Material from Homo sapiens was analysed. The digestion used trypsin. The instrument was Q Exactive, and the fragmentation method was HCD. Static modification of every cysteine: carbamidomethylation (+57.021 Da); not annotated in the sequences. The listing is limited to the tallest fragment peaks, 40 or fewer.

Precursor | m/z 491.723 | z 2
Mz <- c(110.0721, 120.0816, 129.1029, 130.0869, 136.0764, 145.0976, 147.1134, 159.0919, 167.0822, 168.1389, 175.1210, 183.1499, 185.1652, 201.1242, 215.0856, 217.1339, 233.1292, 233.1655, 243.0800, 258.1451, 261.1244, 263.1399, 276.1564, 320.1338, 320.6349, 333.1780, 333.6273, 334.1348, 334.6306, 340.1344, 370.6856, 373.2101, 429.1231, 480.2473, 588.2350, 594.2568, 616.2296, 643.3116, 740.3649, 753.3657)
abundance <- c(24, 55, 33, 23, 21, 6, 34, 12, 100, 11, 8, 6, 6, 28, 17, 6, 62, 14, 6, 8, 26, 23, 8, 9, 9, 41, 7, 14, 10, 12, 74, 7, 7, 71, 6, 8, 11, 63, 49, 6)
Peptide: [Gln->pyro-Glu]-QMPYFGEK, probability 99%
PTMs: cyclisation to pyroglutamate on the N-terminus
Elemental formula: C46H63N9O13S
Monoisotopic mass: 981.4266 Da
Cleavages seen: 6 of 7
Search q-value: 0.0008
Source protein: Unconventional myosin-Ie (MYO1E, Q12965)
Taxon: Homo sapiens
Neutral mass: 981.431 Da
Residues whose order the peaks leave open: Q1-M2
Interpreted peaks:
120.0816,imm. F
129.1029,y1-H2O+
130.0869,y1-NH3+
136.0764,imm. Y
147.1134,y1+
215.0856,a2+
233.1292,int(PY-CO)
243.0800,b2+
258.1451,y2-H2O+
261.1244,int(PY)
276.1564,y2+
333.1780,y3+
340.1344,b3+
370.6856,y6++
480.2473,y4+
594.2568,int(PYFGE)
643.3116,y5+
740.3649,y6+